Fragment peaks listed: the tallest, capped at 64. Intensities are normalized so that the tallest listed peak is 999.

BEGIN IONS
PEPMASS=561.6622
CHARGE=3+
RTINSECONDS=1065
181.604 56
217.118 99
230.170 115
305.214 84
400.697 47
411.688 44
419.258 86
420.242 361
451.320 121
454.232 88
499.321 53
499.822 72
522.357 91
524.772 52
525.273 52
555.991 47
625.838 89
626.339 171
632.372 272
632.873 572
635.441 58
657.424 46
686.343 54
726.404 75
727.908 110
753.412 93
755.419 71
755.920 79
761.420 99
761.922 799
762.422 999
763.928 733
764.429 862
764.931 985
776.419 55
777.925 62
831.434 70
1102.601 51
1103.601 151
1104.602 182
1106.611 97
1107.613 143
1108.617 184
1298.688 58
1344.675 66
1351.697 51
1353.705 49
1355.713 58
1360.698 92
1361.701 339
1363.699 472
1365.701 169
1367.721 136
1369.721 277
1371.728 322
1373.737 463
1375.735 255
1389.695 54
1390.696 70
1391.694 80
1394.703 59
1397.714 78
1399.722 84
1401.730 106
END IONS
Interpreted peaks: none
Possible peptides: unidentified

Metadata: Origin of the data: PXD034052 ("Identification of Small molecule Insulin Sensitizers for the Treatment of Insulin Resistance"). Taxon: Mus musculus. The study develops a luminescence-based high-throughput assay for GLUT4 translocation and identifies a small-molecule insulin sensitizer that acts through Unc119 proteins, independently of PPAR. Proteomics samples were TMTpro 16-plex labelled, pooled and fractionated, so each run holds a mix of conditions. Conditions of this sample: multiplex: pooled TMTpro-16plex channels of mixed experimental conditions. Protein digestion was performed with trypsin. Which instrument and fragmentation? Orbitrap Eclipse and HCD.